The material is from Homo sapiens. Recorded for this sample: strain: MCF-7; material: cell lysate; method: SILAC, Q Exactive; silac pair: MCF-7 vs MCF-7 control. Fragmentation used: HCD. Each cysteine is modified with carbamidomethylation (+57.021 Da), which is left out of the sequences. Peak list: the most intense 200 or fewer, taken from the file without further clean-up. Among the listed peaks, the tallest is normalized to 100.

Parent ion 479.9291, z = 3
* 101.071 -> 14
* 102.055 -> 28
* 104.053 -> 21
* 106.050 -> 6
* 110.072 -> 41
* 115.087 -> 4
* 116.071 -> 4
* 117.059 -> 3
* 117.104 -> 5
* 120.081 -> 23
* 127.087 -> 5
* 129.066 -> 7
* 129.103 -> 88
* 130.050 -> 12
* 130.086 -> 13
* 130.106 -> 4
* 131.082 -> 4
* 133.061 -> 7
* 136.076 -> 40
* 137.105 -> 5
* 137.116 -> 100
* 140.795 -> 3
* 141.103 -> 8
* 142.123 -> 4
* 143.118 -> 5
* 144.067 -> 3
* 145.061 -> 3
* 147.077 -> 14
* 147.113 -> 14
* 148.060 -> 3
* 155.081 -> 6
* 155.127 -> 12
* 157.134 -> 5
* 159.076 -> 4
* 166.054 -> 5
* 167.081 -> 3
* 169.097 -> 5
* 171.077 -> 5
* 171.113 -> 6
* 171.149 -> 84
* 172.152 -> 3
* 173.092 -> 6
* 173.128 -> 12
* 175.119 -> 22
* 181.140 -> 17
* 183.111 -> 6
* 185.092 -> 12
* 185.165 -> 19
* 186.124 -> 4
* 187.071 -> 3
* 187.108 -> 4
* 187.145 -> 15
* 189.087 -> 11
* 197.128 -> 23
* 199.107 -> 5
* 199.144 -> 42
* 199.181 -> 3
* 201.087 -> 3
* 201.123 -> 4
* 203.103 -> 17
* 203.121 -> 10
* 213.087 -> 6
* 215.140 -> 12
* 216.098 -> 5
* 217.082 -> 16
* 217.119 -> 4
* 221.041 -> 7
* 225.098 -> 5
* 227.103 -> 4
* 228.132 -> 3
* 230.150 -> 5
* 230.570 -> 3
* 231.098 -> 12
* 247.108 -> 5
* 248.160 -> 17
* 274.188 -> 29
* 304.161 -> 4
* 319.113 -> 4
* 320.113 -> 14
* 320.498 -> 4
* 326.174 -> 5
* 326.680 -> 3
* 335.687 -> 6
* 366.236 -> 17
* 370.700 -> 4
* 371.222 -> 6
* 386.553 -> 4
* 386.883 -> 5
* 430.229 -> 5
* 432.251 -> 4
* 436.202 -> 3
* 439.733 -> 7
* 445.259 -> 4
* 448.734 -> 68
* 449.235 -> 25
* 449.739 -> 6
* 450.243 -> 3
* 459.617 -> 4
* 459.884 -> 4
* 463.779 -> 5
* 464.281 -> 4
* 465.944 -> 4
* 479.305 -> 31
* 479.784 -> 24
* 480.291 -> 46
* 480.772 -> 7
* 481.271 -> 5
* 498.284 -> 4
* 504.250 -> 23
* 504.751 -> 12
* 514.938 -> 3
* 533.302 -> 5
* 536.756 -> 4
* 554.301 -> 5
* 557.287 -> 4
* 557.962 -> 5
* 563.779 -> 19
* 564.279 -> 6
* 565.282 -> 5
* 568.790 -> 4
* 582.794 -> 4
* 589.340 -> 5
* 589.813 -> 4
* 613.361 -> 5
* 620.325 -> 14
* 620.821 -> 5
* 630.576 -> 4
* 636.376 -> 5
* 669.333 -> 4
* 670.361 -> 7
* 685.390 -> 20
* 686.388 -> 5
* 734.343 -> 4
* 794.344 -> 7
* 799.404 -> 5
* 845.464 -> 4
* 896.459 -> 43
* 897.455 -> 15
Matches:
#1 VVITEPEHTKER	almost certain, 99%
Mods: none | Precursor neutral mass: 1436.765 Da | Order not shown by the fragments: T4-E5
Fragment annotation: 175.12 = y1 +R; 304.16 = y2 +E; 432.25 = y3 +K; 533.30 = y4 +T; 670.36 = y5 +H; 335.69 = y5++; 799.40 = y6 +E; 896.46 = y7 +P; 448.73 = y7++; 563.78 = y9++ +TE; 620.33 = y10++ +I; 199.14 = b2 +VV; 326.68 = y5-H2O++; 439.73 = y7-H2O++; 504.25 = y8-H2O++; 171.15 = a2; 102.06 = immonium E; 110.07 = immonium H; 172.15 = a2 13C; 449.24 = y7++ 13C; 449.74 = y7++ 13C2; 450.24 = y7++ 13C3; 504.75 = y8-H2O++ 13C; 564.28 = y9++ 13C; 620.82 = y10++ 13C; 897.46 = y7 13C